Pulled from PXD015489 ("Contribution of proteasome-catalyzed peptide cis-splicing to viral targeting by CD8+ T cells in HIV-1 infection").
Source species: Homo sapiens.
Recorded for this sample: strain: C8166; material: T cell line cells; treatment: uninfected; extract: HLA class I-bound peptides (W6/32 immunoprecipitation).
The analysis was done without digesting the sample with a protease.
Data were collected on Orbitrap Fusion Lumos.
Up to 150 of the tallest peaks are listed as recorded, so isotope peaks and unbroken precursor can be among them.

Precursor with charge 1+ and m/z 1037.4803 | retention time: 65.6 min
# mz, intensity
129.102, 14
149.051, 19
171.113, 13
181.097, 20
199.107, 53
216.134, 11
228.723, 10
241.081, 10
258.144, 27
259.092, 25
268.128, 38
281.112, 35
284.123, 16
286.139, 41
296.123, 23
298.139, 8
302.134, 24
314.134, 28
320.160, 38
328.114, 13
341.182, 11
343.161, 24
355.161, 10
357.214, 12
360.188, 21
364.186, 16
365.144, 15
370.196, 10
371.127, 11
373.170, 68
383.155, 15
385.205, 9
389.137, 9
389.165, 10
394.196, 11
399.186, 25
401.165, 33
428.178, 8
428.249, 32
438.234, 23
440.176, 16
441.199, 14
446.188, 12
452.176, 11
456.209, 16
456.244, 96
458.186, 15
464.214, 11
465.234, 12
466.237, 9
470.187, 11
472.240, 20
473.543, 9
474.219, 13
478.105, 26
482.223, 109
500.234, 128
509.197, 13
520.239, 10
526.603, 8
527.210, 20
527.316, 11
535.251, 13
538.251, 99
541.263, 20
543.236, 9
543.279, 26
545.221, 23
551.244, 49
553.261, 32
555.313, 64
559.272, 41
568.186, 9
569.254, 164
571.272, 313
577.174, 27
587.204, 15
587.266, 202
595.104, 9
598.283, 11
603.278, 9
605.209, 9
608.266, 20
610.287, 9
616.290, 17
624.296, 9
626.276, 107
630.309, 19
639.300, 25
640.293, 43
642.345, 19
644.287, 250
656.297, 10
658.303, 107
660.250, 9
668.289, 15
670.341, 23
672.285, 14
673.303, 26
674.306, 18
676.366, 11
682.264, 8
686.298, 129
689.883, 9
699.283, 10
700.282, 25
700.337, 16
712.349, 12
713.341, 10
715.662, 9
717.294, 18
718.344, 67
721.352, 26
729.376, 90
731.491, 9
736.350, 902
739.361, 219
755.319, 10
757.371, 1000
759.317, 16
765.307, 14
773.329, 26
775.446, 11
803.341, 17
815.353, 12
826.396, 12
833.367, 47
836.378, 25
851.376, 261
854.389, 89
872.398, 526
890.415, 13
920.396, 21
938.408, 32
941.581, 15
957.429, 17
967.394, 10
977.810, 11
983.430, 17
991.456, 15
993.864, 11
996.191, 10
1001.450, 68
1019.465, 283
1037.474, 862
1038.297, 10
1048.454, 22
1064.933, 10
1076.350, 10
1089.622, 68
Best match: VSDPTSGLDF, high
Mods: none
Chemical formula: C45H68N10O18
Explained intensity: 76%
Organism: Homo sapiens
Order taken from the database: none
Annotated peaks: internal GL = 171.113, internal PT-H2O = 181.097, internal PT = 199.107, internal SGL = 258.144, internal PTS-H2O = 268.128, y2 = 281.112, internal PTS = 286.139, internal DPT-H2O = 296.123, b3 = 302.134, internal DPT = 314.134, internal PTSG = 343.161, internal SGLD = 373.170, y3 = 394.196, b4 = 399.186, internal SDPT = 401.165, internal PTSGL = 456.244, a5 = 472.240, b5-H2O = 482.223, b5 = 500.234, y5-H2O = 520.239, y5 = 538.251, a6 = 559.272, b6-H2O = 569.254, internal PTSGLD = 571.272, b6 = 587.266, a7 = 616.290, b7-H2O = 626.276, y6 = 639.300, b7 = 644.287, y7-H2O = 718.344, a8 = 729.376, y7 = 736.350, b8-H2O = 739.361, b8 = 757.371, y8-H2O = 833.367, y8 = 851.376, b9-H2O = 854.389, b9 = 872.398, y9-H2O = 920.396, y9 = 938.408, p-H2O = 1019.465, p = 1037.474